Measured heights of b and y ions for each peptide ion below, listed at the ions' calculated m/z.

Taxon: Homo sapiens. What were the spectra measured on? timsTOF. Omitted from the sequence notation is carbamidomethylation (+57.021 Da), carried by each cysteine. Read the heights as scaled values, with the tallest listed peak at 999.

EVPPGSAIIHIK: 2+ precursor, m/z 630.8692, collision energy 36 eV
260.197[781] y2; 397.256[999] y3; 510.340[752] y4; 623.424[791] y5; 751.398[939] b8; 781.493[465] y7
838.515[475] y8; 935.567[613] y9; 1032.620[504] y10

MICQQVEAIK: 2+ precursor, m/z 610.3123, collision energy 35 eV
260.197[768] y2; 331.234[641] y3; 405.162[957] b3; 460.277[599] y4; 559.345[683] y5; 661.280[915] b5
687.404[999] y6; 760.348[505] b6; 815.462[873] y7; 975.493[641] y8

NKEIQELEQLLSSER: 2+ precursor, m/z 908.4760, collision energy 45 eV
372.188[147] b3; 391.194[999] y3; 485.272[353] b4; 613.330[617] b5; 704.394[955] y6; 742.373[588] b6
832.452[382] y7; 855.457[66] b7; 961.495[426] y8; 984.500[624] b8; 1225.642[433] b10; 1444.764[272] y12

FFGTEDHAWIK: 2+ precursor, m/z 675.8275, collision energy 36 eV
260.197[711] y2; 295.144[547] b2; 352.166[461] b3; 446.276[672] y3; 453.213[711] b4; 517.313[528] y4
654.372[490] y5; 769.399[211] y6; 834.342[643] b7; 898.442[336] y7; 905.379[86] b8; 999.489[634] y8
1056.511[711] y9; 1091.458[317] b9; 1203.579[999] y10; 1204.542[922] b10

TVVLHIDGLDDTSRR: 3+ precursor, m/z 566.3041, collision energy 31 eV
300.192[666] b3; 517.747[687] y9(2+); 519.300[602] y4; 574.289[893] y10(2+); 634.327[893] y5; 642.818[999] y11(2+)
699.360[376] y12(2+); 748.894[489] y13(2+)

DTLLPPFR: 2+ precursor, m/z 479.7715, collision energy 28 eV
330.166[329] b3; 419.240[437] y3; 516.293[999] y4; 629.377[641] y5; 742.461[443] y6

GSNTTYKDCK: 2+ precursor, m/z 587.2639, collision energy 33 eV
307.143[591] y2; 422.170[676] y3; 550.265[872] y4; 624.262[450] b6; 713.329[999] y5; 814.376[647] y6
867.384[577] b8; 915.424[535] y7; 1029.467[830] y8

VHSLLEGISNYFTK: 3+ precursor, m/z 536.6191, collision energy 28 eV
279.650[496] y4(2+); 324.167[295] b3; 436.729[798] y7(2+); 437.251[740] b4; 550.335[532] b5; 558.292[604] y4
672.335[481] y5; 679.377[352] b6; 736.399[518] b7; 759.367[999] y6; 872.451[65] y7; 929.473[367] y8

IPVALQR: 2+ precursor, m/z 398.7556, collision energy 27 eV
303.178[475] y2; 416.262[718] y3; 487.299[999] y4; 586.367[624] y5; 683.420[481] y6

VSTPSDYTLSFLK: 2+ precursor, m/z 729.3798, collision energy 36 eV
494.297[999] y4; 587.267[353] b6; 607.381[676] y5; 708.429[400] y6; 871.492[384] y7; 986.519[223] y8
1073.551[661] y9; 1170.604[599] y10; 1271.652[338] y11; 1358.684[515] y12

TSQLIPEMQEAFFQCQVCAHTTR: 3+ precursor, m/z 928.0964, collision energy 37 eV
276.167[218] y2; 317.146[602] b3; 377.214[143] y3; 430.230[835] b4; 514.273[143] y4; 543.314[822] b5
585.310[138] y5; 640.366[140] b6; 704.316[152] y11(2+); 745.341[186] y6; 769.409[150] b7; 813.369[196] y13(2+)
844.409[121] y7; 877.891[194] y14(2+); 900.450[92] b8; 941.920[339] y15(2+); 972.468[104] y8; 1007.440[160] y16(2+)
1028.508[162] b9; 1071.961[116] y17(2+); 1120.488[999] y18(2+); 1177.030[104] y19(2+); 1233.572[22] y20(2+); 1260.557[80] y10
1297.601[196] y21(2+); 1407.626[97] y11; 1554.694[75] y12

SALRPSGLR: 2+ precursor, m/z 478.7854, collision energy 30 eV
288.203[321] y2; 345.224[271] y3; 428.262[329] b4; 432.257[403] y4; 529.309[999] y5; 669.368[271] b7
685.410[214] y6; 782.452[382] b8

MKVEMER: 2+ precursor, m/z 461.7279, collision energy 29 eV
260.143[219] b2; 359.211[111] b3; 435.202[472] y3; 564.245[364] y4; 619.294[163] b5; 663.313[999] y5
791.408[549] y6

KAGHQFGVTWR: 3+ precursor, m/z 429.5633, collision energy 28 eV
383.206[490] y6(2+); 394.220[945] b4; 462.246[999] y3; 522.278[598] b5; 561.314[544] y4; 618.336[598] y5
726.368[312] b7; 765.404[508] y6; 893.463[508] y7